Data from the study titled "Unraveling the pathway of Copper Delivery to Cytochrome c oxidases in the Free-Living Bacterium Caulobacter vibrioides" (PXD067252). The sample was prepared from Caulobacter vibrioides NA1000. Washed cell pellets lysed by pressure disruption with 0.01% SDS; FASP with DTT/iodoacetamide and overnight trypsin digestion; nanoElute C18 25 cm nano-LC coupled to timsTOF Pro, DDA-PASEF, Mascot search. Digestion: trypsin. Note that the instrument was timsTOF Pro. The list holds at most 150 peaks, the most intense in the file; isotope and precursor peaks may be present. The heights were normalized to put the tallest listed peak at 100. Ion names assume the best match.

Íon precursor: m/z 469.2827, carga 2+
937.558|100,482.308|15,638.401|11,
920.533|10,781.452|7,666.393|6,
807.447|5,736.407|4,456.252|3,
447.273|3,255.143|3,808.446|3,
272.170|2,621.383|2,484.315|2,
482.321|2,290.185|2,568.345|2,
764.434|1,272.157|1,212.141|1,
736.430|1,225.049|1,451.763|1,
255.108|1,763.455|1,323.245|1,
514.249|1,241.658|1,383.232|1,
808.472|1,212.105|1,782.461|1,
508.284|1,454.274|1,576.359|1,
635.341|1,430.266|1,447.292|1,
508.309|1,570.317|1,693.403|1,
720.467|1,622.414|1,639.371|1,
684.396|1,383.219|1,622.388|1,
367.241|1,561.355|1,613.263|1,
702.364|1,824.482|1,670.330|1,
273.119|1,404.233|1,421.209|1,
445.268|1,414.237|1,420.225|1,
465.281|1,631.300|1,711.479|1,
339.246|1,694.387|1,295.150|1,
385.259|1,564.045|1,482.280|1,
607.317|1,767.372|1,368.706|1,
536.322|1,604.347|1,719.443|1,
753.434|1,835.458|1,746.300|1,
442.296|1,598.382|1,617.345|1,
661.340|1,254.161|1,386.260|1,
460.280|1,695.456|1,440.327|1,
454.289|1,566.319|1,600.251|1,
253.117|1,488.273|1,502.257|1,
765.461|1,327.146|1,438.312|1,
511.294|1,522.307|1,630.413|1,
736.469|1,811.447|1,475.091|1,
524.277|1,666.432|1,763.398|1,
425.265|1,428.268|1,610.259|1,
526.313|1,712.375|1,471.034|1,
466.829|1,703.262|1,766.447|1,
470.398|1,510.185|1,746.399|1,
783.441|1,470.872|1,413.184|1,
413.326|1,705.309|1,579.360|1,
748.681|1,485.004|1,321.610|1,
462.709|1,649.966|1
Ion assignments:
- y4(2+), 241.658
- y2-18, 254.161
- y2-17, 255.143
- a3, 272.157
- y2, 272.170
- y3-18, 367.241
- y6-17(2+), 368.706
- y3, 385.259
- y7-17(2+), 404.233
- b4, 456.252
- precursor-18(2+), 460.280
- y4-17, 465.281
- y4, 482.308
- y5-17, 621.383
- y5-17 iso1, 622.388
- y5, 638.401
- b6, 666.393
- y6-17, 736.407
- y6, 753.434
- b7, 763.455
- y7-17, 807.447
- y7-17 iso1, 808.446
- y7, 824.482
- precursor, 937.558
Possible sequences:
- LADRPLPR (prob. 85%)
Modified residues: none; Theoretical neutral mass: 936.5505 Da; Precursor mass error: +0.4 ppm; Explained intensity: 68%; Backbone bonds with an ion: 7 of 7; Peptide ends: one end was not made by the enzyme; Order not fixed by the main ion series: none